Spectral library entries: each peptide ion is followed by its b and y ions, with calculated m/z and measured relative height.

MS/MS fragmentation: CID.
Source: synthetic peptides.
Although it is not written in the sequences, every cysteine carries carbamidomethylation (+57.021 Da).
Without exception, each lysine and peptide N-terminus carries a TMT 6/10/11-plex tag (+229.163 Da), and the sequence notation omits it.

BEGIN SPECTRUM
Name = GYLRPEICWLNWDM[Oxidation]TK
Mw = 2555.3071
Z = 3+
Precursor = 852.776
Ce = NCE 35
#                 m/e               RelativeIntensity Ion
-----------------------------------------------------------------------
1                 376.276           333               y1
2                 473.271           333               b6(2+)
3                 477.323           167               y2
4                 624.359           500               y3
5                 702.868           333               b9(2+)
6                 739.386           333               y4
7                 759.410           500               b10(2+)
8                 816.493           833               b5
9                 909.472           167               b12(2+)
10                925.465           167               y5
11                966.985           1000              b13(2+)
12                1039.508          167               y6
13                1040.503          167               b14(2+)
END SPECTRUM

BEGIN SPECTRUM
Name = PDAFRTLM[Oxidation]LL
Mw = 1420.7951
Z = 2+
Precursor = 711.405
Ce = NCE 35
#                 m/e               RelativeIntensity Ion
-----------------------------------------------------------------------
1                 442.250           1000              b2
2                 459.256           43                b6(2+)
3                 513.287           43                b3
4                 515.798           130               b7(2+)
5                 589.315           522               b8(2+)
6                 645.858           261               b9(2+)
7                 660.355           87                b4
8                 909.523           43                y7
9                 917.504           174               b6
10                980.560           565               y8
END SPECTRUM

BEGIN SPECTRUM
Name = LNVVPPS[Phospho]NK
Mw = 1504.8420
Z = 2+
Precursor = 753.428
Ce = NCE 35
#                 m/e               RelativeIntensity Ion
-----------------------------------------------------------------------
1                 343.254           40                b1
2                 376.276           180               y1
3                 377.689           40                y4(2+)
4                 457.297           90                b2
5                 490.319           160               y2
6                 525.283           20                y7(2+)
7                 556.366           150               b3
8                 582.305           20                y8(2+)
9                 655.434           1000              b4
10                657.317           90                y3
11                849.540           20                b6
12                851.423           310               y5
13                950.491           50                y6
14                1049.559          20                y7
15                1130.581          80                b8
16                1163.602          30                y8
END SPECTRUM

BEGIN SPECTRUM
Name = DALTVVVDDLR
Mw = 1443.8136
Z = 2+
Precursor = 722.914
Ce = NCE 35
#                 m/e               RelativeIntensity Ion
-----------------------------------------------------------------------
1                 288.203           940               y2
2                 345.197           160               b1
3                 403.230           180               y3
4                 416.234           120               b2
5                 518.257           20                y4
6                 529.318           180               b3
7                 617.325           40                y5
8                 630.366           180               b4
9                 716.394           30                y6
10                729.434           230               b5
11                815.462           80                y7
12                828.503           310               b6
13                916.510           150               y8
14                927.571           160               b7
15                1029.594          80                y9
16                1042.598          320               b8
17                1100.631          130               y10
18                1157.625          1000              b9
19                1270.709          40                b10
END SPECTRUM

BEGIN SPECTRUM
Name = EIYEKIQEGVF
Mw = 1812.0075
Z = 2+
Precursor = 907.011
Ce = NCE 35
#                 m/e               RelativeIntensity Ion
-----------------------------------------------------------------------
1                 359.213           80                b1
2                 451.219           20                y4
3                 472.297           120               b2
4                 525.313           20                y7(2+)
5                 561.334           140               b5(2+)
6                 579.277           60                y5
7                 589.835           60                y8(2+)
8                 617.876           190               b6(2+)
9                 635.360           80                b3
10                671.366           30                y9(2+)
11                681.905           510               b7(2+)
12                692.361           30                y6
13                746.427           900               b8(2+)
14                764.403           180               b4
15                774.937           1000              b9(2+)
16                824.472           880               b10(2+)
17                1049.619          100               y7
18                1121.661          110               b5
19                1178.662          80                y8
20                1234.745          100               b6
21                1341.725          90                y9
22                1362.803          30                b7
23                1454.809          70                y10
24                1491.846          20                b8
END SPECTRUM

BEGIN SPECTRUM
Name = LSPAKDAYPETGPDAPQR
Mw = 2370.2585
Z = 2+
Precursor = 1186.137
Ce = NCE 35
#                 m/e               RelativeIntensity Ion
-----------------------------------------------------------------------
1                 343.254           20                b1
2                 400.230           50                y3
3                 430.286           60                b2
4                 471.267           660               y4
5                 598.376           20                b4
6                 683.347           20                y6
7                 740.369           60                y7
8                 841.416           220               y8
9                 887.452           40                y14(2+)
10                893.493           10                b13(2+)
11                922.971           10                y15(2+)
12                951.006           80                b14(2+)
13                955.634           120               b5
14                970.459           20                y9
15                971.497           280               y16(2+)
16                986.525           30                b15(2+)
17                1015.013          260               y17(2+)
18                1067.512          430               y10
19                1070.661          1000              b6
20                1099.081          40                b17(2+)
21                1141.698          170               b7
22                1230.575          90                y11
23                1301.612          780               y12
24                1304.761          430               b8
25                1401.814          10                b9
26                1416.639          110               y13
27                1530.857          160               b10
28                1631.905          40                b11
29                1688.926          30                b12
30                1773.897          20                y14
31                1785.979          10                b13
32                1844.934          10                y15
33                1901.006          550               b14
34                1941.987          90                y16
35                1972.043          40                b15
END SPECTRUM

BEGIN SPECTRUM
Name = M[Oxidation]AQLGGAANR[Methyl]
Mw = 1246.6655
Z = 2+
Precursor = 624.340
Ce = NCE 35
#                 m/e               RelativeIntensity Ion
-----------------------------------------------------------------------
1                 189.135           130               y1
2                 251.640           10                y5(2+)
3                 303.178           40                y2
4                 336.693           20                y7(2+)
5                 374.215           130               y3
6                 377.206           310               b1
7                 436.241           20                y9(2+)
8                 445.252           70                y4
9                 448.243           180               b2
10                502.273           160               y5
11                559.295           740               y6
12                576.301           1000              b3
13                672.379           380               y7
14                689.385           310               b4
15                746.407           240               b5
16                800.437           380               y8
17                803.428           150               b6
18                871.474           850               y9
19                874.465           200               b7
20                945.503           190               b8
21                1059.545          420               b9
END SPECTRUM